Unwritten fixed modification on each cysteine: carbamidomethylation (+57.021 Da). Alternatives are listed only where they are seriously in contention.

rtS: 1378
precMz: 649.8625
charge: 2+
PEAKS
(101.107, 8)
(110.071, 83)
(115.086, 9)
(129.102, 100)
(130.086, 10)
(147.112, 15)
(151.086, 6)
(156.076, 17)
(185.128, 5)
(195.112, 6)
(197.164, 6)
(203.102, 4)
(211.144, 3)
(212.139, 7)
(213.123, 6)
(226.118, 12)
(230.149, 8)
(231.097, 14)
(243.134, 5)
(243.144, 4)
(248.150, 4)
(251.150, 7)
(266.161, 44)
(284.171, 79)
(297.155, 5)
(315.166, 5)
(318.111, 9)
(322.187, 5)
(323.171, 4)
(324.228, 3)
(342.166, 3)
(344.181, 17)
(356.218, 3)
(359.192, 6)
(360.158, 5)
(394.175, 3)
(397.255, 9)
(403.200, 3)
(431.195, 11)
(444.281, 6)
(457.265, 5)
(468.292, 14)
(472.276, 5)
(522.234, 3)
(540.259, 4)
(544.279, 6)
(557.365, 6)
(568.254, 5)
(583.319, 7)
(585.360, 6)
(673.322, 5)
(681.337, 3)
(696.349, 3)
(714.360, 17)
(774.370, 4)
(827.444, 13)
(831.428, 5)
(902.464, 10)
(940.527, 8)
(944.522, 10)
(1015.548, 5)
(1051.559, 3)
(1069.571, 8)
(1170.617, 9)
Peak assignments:
147.112,y1 +K
284.171,y2 +H
397.255,y3 +I
468.292,y4 +A
583.319,y5 +D
714.360,y6 +M
827.444,y7 +I
940.527,y8 +L
1069.571,y9 +E
1170.617,y10 +T
230.149,b2 +KT
359.192,b3 +E
472.276,b4 +L
585.360,b5 +I
831.428,b7 +MD
902.464,b8 +A
1015.548,b9 +I
129.102,y1-18
130.086,y1-17
266.161,y2-18
696.349,y6-18
1051.559,y9-18
212.139,b2-18
213.123,b2-17
342.166,b3-17
101.107,a1
444.281,a4
557.365,a5
185.128,internal AI
203.102,internal TE-28
231.097,internal TE
243.134,internal EL
251.150,internal IH
318.111,internal MDA
322.187,internal AIH
344.181,internal TEL
356.218,internal ELI
360.158,internal IMD
431.195,internal IMDA
457.265,internal TELI
110.071,imm. H
Suggested sequence: KTELIMDAIHK
Probability: 99%
Alternative assignments: none close
Calculated monoisotopic mass: 1297.7064 Da
Intensity explained: 82%
Bonds covered: 10 of 10
Protein's organism: Homo sapiens

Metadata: The sample was taken from Homo sapiens. Experimental condition: clinical group: histologically normal; time: adult; material: platelets; extract: basic reversed-phase peptide fractionation; method: basic reversed-phase fractionation, LTQ Orbitrap Velos; fraction: 08. Enzyme used for proteolysis: trypsin. Acquired with HCD fragmentation.